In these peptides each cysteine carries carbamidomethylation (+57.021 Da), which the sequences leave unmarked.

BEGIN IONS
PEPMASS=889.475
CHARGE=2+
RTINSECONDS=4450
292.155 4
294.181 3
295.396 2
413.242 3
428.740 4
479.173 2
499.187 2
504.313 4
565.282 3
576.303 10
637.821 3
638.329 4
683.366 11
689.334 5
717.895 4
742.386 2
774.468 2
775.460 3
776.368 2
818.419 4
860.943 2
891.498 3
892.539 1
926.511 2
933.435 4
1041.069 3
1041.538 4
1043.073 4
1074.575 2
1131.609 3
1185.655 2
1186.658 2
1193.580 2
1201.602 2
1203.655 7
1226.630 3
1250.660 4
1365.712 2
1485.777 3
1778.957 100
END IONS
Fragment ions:
y11++	683.366
b5	576.303
y4	504.313
b11++	637.821
y2	294.181
y9	1131.609
b4	413.242
b7	776.368
y11	1365.712
y6	774.468
Peptide: ADLLYAEIDRNPLFK (confident)
Calculated mass: 1776.9410 Da | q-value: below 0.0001 | Protein: Phosphoserine aminotransferase (serC, A5FH28) | Protein positions: 268-282 | Neutral mass: 1776.935 Da

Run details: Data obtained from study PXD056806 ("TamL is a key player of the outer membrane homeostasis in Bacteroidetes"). Sample species: Flavobacterium johnsoniae. Sample details: medium: CYE medium. The peptides come from proteins digested with trypsin. The instrument was timsTOF Pro.